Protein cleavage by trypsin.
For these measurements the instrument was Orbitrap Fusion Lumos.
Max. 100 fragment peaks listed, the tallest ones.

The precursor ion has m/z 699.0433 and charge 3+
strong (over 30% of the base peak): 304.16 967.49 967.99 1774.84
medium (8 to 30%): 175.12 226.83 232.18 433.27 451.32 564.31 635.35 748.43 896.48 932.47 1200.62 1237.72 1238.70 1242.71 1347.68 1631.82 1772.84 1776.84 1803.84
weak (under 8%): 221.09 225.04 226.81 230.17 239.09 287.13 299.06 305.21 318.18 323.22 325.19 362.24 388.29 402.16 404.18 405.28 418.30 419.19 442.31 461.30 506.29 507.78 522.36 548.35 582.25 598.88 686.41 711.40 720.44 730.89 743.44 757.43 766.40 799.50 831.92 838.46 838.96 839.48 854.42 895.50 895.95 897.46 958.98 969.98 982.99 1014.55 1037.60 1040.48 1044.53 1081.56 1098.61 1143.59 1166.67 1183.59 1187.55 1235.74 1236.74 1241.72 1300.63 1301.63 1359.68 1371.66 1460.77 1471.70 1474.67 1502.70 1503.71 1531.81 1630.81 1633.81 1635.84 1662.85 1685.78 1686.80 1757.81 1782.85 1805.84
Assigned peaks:
175.12: y1 +R
304.16: y2 +E
419.19: y3 +D
582.25: y4 +Y
1014.55: y5 +K[+304.2071]
507.78: y5^2
1143.59: y6 +E
1200.62: y7 +G
1347.68: y8 +F
1460.77: y9 +L
730.89: y9^2
1531.81: y10 +A
766.40: y10^2
1662.85: y11 +M
831.92: y11^2
362.24: b1 +[+304.2071]-G
433.27: b2 +A
564.31: b3 +M
635.35: b4 +A
748.43: b5 +L
895.50: b6 +F
1081.56: b8 +GE
757.43: b9^2 +K[+304.2071]
838.96: b10^2 +Y
896.48: b11^2 +D
287.13: y2-NH3
402.16: y3-NH3
1183.59: y7-NH3
405.28: a2
720.44: a5
318.18: int(LFG)
711.40: int(K[+304.2071]YD)
305.21: cleaved tag
Potential peptides:
1) [+304.2071]-GAMALFGEK[+304.2071]YDER (prob. 0.99)
Error: +0.7 ppm
Explained intensity: 37%
Bonds covered: 12 of 12
Measured neutral mass: 2094.108 Da
Order not shown by the fragments: none